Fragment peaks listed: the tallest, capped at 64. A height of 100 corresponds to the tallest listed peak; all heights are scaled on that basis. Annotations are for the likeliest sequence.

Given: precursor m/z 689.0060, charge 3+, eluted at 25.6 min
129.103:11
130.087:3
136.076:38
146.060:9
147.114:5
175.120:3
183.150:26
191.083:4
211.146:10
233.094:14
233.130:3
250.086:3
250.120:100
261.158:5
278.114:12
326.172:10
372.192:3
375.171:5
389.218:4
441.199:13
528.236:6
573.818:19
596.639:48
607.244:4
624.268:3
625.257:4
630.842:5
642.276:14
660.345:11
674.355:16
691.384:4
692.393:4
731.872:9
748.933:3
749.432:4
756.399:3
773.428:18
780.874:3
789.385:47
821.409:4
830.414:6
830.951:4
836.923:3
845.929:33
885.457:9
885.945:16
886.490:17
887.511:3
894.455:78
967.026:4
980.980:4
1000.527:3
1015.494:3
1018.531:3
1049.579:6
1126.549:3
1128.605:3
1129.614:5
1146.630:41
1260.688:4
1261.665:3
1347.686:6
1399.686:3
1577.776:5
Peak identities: 250.120 a2 | 894.455 y15++ | 596.639 y15+++ | 789.385 y13++ | 1146.630 y9 | 136.076 imm Y | 845.929 y14++ | 183.150 int PL-CO | 573.818 y9++ | 773.428 y6 | 674.355 y11++ | 885.945 y15-NH3++ | 642.276 int PLDDSN | 441.199 int PLDD | 278.114 b2 | 660.345 y5 | 129.103 y1-H2O | 326.172 int PLD | 211.146 int PL | 731.872 y12++ | 885.457 y15-H2O++ | 1347.686 y11 | 1049.579 y8 | 528.236 int PLDDS | 261.158 y2 | 1129.614 y9-NH3 | 630.842 y10++ | 147.114 y1 | 375.171 b3 | 1577.776 y13 | 1260.688 y10 | 389.218 y3 | 836.923 y14-H2O++ | 780.874 y13-NH3++ | 756.399 y6-NH3 | 372.192 y3-NH3 | 1128.605 y9-H2O | 130.087 y1-NH3
Possible identities:
#1 NYPLDDSNPYIIRDQNK	firm, 99%
Modified residues: none
Elemental formula: C90H137N25O31
Theoretical neutral mass: 2063.9912 Da
Intensity explained: 84%
Source protein: 4Fe-4S dicluster domain-containing protein (GFC01_00110, A0A6N7IM53)
Residues: 131-147
Neutral mass: 2063.996 Da
Residues whose order the peaks leave open: N1-Y2, Y10-I11, R13-D14

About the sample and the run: Species: Desulfofundulus sp. TPOSR. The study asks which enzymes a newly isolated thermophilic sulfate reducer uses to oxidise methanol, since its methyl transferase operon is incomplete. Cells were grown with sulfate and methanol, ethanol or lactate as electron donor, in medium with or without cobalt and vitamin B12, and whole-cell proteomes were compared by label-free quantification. Recorded for this sample: strain: TPOSR (DSM 110707); genome: GCF_011393055.1; material: cells; treatment: lactate (20 mM) as electron donor; time: mid-exponential phase. Proteins were proteolysed with trypsin. Spectra were recorded on Orbitrap Exploris 480 using HCD fragmentation.